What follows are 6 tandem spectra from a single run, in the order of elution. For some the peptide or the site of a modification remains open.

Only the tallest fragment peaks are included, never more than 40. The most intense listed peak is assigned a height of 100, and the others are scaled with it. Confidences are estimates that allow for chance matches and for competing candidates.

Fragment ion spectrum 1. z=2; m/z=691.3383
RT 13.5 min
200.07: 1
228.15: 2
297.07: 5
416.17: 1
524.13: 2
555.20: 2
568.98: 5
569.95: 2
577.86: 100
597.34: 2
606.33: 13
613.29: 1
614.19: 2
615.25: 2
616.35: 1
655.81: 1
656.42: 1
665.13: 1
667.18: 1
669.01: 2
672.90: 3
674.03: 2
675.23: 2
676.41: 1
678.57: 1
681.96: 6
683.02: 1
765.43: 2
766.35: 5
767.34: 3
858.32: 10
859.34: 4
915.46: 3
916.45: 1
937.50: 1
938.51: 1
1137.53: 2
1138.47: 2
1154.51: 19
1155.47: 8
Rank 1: (cam)-VAPAQPSEEGPSR
Reliability: weak
Competing matches: none
Observed mass: 1380.662 Da
Ion assignments:
228.15  b2+
297.07  a3+
577.86  y11++
858.32  y8+
859.34  y8+ 13C
1154.51  y11+
1155.47  y11+ 13C

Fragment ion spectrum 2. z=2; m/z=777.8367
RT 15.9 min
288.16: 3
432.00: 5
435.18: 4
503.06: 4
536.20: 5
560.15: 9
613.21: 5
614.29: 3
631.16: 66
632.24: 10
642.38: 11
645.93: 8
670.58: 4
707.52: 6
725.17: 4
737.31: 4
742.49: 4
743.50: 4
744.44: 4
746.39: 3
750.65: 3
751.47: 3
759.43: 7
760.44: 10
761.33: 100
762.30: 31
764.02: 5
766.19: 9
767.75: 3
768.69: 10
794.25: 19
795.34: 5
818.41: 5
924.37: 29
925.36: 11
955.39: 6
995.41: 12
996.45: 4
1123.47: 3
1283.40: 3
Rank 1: (cam)-VDC(cam)QAYPQTC(cam)QK
Reliability: moderate
Competing matches: none
Observed mass: 1553.659 Da
Ion assignments:
432.00  b3+
435.18  y3+
536.20  y4+
560.15  b4+
613.21  b5-H2O+
631.16  b5+
632.24  b5+ 13C
642.38  y10++
761.33  y6+
762.30  y6+ 13C
766.19  a6+
768.69  precursor-H2O++
794.25  b6+
795.34  b6+ 13C
924.37  y7+
925.36  y7+ 13C
995.41  y8+
996.45  y8+ 13C
1123.47  y9+
1283.40  y10+

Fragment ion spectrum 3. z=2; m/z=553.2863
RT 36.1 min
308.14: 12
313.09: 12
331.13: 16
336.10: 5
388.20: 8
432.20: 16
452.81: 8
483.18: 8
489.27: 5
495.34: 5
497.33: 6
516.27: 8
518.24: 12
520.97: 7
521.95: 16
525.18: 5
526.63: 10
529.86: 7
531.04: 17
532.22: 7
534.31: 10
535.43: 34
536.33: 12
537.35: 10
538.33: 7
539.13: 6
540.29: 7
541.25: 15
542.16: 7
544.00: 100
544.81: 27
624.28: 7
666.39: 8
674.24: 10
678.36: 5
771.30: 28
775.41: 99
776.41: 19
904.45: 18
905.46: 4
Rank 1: (cam)-GSEPFVTGVR
Reliability: moderate
Competing matches: none
Observed mass: 1104.558 Da
Ion assignments:
313.09  b3-H2O+
331.13  b3+ or y3+
388.20  y7++
432.20  y4+
452.81  y8++
544.00  precursor-H2O++
674.24  b6+
678.36  y6+
775.41  y7+
776.41  y7+ 13C
904.45  y8+
905.46  y8+ 13C

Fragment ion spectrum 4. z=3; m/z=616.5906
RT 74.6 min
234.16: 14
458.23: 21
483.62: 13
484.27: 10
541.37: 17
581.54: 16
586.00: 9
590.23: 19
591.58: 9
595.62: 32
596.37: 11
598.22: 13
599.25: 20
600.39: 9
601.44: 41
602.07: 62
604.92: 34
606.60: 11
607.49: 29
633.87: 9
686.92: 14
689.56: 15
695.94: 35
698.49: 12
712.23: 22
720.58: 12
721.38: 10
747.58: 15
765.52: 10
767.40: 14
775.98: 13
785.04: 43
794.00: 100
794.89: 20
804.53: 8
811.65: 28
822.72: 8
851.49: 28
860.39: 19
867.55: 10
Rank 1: (cam)-QEPPEEDSPSSSAGMDK
Reliability: very weak
Competing matches: QEPPEE(cam)DSPSSSAGMDK - very weak; QEPPE(cam)EDSPSSSAGMDK - very weak
The doubt is over which residue is modified.
Observed mass: 1846.750 Da
Ion assignments, taking the likeliest candidate:
483.62  y10++
541.37  y11++
590.23  y6-H2O+
767.40  b6+ or y15++
785.04  b15-H2O++
794.00  b15++
851.49  b16++

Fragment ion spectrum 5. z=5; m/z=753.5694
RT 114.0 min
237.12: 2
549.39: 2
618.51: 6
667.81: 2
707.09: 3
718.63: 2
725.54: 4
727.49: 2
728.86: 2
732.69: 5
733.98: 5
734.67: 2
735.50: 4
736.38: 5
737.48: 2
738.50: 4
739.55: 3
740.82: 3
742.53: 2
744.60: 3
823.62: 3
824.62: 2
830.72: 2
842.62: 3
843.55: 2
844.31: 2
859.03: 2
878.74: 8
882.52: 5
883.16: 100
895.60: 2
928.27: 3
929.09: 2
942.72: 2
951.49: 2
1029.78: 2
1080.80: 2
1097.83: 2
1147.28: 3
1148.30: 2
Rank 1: not identified
Observed mass: 3762.811 Da

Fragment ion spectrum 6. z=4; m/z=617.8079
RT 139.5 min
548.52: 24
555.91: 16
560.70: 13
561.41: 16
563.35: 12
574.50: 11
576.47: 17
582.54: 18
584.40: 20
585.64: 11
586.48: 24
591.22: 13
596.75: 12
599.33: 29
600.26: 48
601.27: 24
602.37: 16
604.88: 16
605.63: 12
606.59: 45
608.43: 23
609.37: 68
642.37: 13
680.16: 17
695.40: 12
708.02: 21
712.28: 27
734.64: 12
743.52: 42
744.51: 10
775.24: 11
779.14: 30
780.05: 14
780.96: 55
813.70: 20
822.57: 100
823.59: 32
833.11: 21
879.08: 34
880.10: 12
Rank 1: no reliable match
Observed mass: 2467.202 Da

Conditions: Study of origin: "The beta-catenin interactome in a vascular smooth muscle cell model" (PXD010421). The specimen is from Rattus norvegicus. Sample conditions: strain: A10 (ATCC CRL-1476); material: aortic vascular smooth muscle cells; medium: high glucose DMEM with 10% fetal bovine serum; treatment: rabbit serum control pull-down; extract: immunoprecipitate eluate. Enzyme used for proteolysis: trypsin. Fragmentation: CID; instrument: LTQ Orbitrap Elite. Low-resolution MS/MS; allow 0.5 m/z on fragment masses.